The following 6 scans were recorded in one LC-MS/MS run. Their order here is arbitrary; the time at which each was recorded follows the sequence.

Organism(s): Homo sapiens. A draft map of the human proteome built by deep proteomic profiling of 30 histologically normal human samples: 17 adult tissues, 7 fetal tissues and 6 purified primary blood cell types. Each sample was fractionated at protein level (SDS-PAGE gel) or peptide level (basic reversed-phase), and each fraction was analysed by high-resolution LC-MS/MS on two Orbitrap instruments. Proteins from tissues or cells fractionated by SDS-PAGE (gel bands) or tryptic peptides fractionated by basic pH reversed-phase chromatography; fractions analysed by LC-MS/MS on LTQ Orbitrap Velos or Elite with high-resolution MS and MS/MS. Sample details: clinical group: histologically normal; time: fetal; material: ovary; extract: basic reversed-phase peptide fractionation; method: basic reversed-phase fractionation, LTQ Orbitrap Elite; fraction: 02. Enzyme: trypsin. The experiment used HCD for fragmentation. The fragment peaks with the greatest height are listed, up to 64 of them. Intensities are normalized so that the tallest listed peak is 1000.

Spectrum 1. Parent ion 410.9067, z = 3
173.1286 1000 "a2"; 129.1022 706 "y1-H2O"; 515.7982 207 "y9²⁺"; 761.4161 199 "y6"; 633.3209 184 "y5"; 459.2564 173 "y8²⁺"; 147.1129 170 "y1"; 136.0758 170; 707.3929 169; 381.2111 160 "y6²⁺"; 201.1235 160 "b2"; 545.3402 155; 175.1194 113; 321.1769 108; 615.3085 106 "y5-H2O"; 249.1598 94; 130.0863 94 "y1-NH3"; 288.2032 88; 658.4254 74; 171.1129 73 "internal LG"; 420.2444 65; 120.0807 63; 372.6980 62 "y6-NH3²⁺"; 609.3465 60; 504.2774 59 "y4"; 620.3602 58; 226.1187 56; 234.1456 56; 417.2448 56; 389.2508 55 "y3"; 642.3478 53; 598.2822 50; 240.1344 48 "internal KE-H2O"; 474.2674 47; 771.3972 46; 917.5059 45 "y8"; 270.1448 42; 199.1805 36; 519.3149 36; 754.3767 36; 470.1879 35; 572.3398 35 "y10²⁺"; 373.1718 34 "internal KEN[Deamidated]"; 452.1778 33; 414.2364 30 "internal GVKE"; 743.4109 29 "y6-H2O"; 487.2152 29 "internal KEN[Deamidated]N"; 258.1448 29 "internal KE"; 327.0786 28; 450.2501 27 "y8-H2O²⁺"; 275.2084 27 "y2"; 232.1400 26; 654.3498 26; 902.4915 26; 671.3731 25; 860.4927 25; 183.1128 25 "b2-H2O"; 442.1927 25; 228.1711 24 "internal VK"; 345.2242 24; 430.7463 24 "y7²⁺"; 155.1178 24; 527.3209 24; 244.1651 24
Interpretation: SLLGVKEN[Deamidated]NKK
How sure: probable
Close rivals: SLLGVKENN[Deamidated]KK - outside chance
RT (min): 17.6

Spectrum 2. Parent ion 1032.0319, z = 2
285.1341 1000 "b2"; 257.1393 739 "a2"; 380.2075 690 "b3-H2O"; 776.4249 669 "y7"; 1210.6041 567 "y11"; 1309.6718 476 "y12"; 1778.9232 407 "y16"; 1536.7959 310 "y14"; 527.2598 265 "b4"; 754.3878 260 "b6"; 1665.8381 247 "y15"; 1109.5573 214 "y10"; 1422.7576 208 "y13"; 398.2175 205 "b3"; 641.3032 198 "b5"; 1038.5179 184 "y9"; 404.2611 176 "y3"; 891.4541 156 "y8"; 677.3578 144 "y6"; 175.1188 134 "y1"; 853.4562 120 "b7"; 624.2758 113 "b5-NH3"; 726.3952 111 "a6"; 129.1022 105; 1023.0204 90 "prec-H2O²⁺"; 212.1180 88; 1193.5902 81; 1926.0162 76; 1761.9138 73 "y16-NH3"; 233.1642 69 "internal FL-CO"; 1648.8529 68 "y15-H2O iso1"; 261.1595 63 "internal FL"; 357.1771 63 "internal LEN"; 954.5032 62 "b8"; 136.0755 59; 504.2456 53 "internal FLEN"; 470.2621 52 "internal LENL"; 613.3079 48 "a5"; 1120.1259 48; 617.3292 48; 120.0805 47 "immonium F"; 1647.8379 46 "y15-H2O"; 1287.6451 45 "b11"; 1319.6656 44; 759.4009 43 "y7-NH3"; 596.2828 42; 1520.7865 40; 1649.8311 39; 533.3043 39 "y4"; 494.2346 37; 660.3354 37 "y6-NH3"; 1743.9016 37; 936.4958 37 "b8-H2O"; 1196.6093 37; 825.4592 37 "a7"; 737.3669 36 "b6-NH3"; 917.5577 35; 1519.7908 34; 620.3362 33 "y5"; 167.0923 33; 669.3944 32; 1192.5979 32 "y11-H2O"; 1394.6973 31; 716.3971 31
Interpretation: HFLENLVTAFDVGSEKTR
How sure: secure
RT (min): 62.6

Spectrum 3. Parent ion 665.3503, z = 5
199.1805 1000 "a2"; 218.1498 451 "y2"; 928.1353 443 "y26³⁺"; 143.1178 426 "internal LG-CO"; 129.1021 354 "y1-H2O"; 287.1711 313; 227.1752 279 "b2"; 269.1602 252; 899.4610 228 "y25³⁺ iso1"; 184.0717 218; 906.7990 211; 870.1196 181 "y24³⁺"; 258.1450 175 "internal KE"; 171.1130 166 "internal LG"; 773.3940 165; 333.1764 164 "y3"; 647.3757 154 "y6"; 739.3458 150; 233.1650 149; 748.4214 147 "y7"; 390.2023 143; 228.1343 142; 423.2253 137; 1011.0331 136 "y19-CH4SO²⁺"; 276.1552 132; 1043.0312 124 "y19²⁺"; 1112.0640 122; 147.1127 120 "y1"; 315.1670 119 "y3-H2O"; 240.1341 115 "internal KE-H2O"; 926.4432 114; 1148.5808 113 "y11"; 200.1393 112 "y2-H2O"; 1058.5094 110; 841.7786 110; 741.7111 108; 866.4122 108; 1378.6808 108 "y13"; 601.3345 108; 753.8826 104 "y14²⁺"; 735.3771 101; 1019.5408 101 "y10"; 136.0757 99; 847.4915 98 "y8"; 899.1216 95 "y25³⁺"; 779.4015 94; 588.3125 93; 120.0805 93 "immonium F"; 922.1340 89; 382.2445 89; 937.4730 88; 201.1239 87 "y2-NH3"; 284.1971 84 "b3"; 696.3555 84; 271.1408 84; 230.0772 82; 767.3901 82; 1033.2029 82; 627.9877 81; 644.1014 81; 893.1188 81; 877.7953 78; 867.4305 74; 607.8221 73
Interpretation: ILGSGISSSSVLHGM[Oxidation]VFKKETEGDVTSVKDAK
How sure: secure
RT (min): 46.5

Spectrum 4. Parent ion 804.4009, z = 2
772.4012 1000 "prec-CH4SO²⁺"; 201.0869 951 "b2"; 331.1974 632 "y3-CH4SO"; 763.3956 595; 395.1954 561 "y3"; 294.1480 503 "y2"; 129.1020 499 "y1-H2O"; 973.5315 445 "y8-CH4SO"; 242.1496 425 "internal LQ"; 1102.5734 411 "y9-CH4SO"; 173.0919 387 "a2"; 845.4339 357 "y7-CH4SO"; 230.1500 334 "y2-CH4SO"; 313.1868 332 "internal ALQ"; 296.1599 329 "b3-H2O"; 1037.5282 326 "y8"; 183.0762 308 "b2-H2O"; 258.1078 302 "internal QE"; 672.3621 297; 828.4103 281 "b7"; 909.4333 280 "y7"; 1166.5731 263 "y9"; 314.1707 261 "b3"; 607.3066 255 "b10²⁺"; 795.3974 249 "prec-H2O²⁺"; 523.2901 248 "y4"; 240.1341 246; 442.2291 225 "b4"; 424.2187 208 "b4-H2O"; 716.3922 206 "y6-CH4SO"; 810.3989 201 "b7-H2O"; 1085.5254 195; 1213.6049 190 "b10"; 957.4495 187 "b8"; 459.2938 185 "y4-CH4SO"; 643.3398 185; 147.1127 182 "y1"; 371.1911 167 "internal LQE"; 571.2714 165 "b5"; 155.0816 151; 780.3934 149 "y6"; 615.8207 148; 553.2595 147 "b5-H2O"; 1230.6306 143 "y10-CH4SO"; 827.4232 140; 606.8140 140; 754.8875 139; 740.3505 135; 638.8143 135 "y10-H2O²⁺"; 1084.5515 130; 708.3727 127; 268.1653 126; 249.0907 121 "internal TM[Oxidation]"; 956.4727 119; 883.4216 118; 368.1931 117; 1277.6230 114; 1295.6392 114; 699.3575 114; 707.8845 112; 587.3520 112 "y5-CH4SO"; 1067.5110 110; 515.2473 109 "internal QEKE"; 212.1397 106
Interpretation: EALQEKEEQKTM[Oxidation]K
How sure: secure
RT (min): 10.7

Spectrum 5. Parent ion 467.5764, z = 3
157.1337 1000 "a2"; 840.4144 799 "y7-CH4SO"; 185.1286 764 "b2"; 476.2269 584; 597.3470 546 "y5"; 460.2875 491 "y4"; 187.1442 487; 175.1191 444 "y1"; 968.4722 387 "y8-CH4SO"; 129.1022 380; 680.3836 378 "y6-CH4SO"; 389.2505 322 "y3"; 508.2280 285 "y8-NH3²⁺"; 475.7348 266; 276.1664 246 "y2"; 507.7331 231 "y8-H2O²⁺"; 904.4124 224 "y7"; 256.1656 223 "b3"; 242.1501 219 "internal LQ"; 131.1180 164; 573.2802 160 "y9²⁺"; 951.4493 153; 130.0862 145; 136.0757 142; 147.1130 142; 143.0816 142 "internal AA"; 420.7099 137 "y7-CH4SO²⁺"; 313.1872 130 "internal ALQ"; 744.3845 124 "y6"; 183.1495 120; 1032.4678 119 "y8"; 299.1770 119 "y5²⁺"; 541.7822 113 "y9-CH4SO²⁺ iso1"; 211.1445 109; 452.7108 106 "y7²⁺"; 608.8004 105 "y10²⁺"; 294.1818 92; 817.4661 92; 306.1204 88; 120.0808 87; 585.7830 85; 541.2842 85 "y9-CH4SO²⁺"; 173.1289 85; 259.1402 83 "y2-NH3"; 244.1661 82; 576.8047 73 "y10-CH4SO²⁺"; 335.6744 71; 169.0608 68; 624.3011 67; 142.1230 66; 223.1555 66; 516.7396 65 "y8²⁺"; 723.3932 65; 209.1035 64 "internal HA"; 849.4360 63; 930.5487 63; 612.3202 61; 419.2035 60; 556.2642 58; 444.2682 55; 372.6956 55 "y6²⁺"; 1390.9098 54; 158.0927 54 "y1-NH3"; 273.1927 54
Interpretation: IAALQC[Carbamidomethyl]M[Oxidation]HALTR
How sure: secure
RT (min): 28.8

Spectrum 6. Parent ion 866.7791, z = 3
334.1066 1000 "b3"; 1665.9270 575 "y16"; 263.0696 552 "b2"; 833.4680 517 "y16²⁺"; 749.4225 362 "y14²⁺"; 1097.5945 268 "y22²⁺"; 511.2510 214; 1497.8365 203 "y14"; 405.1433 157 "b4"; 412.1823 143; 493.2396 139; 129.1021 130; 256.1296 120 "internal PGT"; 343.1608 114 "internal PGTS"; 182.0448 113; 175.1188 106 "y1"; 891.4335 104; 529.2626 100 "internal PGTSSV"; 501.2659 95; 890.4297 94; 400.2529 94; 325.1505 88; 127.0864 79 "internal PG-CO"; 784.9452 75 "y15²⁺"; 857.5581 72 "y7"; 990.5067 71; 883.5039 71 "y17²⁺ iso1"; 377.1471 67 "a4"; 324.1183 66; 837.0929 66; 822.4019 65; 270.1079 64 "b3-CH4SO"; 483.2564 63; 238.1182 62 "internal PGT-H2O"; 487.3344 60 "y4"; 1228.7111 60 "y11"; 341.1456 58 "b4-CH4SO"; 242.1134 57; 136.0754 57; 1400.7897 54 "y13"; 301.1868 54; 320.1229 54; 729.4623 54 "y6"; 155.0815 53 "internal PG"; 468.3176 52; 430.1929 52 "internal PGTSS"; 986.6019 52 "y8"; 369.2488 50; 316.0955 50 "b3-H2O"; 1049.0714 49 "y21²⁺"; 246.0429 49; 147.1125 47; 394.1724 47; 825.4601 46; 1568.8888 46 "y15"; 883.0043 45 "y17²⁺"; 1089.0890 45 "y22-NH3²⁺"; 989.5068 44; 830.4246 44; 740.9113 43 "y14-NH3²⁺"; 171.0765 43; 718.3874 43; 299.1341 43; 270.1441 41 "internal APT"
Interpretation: DM[Oxidation]AAPGTSSVPAPTAGNAEKLEIAKR
How sure: secure
RT (min): 38.2